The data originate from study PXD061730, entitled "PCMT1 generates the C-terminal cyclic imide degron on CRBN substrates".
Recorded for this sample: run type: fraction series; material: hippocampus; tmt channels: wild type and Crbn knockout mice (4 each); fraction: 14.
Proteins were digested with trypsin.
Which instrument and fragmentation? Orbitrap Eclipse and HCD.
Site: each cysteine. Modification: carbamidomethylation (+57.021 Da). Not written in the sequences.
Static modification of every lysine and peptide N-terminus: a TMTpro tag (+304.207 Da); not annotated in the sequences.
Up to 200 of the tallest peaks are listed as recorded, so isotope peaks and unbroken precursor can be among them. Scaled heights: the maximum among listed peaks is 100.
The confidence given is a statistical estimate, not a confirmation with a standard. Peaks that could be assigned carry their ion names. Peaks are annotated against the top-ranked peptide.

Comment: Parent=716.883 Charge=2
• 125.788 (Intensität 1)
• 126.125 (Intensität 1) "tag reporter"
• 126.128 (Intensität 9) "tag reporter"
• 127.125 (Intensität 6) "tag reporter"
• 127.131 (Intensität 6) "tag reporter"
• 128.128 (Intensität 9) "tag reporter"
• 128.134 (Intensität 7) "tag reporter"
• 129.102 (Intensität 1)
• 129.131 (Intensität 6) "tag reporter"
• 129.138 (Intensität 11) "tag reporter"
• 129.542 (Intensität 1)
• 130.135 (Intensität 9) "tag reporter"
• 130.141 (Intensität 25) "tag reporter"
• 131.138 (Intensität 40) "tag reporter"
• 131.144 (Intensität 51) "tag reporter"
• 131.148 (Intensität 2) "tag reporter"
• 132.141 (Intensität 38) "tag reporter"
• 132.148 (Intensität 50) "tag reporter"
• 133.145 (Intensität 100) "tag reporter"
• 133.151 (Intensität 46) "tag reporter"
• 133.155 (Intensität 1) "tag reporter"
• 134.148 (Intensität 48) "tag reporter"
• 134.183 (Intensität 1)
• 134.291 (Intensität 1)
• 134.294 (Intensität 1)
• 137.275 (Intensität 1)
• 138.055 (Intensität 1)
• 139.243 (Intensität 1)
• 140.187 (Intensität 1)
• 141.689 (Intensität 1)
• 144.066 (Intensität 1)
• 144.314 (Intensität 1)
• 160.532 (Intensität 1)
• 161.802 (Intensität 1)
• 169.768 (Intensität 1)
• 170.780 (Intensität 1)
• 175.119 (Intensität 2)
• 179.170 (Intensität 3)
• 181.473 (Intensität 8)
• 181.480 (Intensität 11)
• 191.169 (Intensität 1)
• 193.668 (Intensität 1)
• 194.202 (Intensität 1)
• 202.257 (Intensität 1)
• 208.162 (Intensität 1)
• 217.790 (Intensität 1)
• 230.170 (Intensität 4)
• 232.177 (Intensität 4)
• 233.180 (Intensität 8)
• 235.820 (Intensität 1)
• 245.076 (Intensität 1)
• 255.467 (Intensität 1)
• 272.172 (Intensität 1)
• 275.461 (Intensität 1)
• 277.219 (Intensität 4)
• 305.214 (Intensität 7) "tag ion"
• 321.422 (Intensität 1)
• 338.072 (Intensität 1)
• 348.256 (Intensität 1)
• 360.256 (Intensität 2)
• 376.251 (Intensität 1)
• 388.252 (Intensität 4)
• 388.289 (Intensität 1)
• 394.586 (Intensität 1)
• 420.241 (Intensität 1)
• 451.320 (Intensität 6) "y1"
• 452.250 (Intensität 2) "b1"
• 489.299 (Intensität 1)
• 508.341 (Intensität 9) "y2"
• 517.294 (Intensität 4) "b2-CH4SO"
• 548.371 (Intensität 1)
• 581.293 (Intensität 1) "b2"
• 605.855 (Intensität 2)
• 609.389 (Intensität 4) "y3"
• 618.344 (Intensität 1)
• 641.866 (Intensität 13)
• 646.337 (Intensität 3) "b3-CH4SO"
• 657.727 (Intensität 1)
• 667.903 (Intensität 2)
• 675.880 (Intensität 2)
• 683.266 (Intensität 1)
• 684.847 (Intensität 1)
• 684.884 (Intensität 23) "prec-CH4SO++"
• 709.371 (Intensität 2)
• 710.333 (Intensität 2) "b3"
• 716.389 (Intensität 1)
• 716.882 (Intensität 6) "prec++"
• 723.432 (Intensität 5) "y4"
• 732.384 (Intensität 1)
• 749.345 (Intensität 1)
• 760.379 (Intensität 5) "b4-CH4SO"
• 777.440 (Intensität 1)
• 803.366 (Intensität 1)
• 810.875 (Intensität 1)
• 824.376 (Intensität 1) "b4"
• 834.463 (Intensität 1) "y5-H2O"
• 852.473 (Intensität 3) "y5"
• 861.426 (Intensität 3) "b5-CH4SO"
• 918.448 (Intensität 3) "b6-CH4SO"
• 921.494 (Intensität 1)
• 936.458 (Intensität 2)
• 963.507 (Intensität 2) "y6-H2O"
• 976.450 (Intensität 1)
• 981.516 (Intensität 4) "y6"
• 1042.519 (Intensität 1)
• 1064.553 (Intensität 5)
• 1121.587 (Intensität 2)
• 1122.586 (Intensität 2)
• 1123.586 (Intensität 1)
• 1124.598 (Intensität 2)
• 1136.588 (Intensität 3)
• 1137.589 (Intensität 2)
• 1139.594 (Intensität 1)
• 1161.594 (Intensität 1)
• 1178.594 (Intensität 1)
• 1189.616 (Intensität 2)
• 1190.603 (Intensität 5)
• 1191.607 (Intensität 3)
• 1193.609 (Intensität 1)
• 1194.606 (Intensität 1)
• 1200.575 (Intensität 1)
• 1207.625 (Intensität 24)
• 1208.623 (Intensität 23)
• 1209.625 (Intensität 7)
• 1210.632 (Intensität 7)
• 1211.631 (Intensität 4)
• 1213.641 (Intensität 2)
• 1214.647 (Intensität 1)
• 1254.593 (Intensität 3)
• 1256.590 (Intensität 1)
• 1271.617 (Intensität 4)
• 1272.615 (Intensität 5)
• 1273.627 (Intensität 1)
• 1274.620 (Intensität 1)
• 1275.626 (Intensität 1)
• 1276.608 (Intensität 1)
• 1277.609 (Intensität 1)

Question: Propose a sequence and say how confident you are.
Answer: {"M(+15.99)EENTGK": "99%"}

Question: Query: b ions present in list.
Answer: b1, b2, b3 and b4.